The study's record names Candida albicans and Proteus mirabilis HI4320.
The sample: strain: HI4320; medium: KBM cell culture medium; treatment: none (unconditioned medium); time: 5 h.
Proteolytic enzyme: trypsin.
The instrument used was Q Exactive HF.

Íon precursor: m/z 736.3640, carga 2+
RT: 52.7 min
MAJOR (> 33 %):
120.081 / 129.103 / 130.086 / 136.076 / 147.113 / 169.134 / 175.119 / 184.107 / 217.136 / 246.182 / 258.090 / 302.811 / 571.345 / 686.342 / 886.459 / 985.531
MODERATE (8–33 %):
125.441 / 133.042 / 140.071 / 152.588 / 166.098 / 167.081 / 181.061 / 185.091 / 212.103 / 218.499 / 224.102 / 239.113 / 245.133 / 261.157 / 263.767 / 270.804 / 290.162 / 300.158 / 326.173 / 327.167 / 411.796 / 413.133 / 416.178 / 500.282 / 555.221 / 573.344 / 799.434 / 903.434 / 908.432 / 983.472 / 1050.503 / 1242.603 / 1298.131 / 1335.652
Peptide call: QTPC(+57.02)VSLGEPVER, secure
Formula: C61H102N18O22S; Calculated mass: 1470.7137 Da; Matched intensity: 24%; Backbone bonds with an ion: 8 of 12; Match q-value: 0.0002; Protein: DNA-directed RNA polymerase subunit beta (rpoB, B4EYU9); Residues: 767-779; Protein's organism: Proteus mirabilis; Termini: one end was not made by the enzyme; Residues the ladder does not order: Q1-T2, G8-E9, P10-E12
Ions assigned: {"y8": 886.46, "y1": 175.12, "y9": 985.53, "y6": 686.34, "y4": 500.28, "internal-EPV": 326.17, "y11": 1242.60, "b2-H2O": 212.10, "y7": 799.43, "b3": 327.17, "imm C(cam)": 133.04}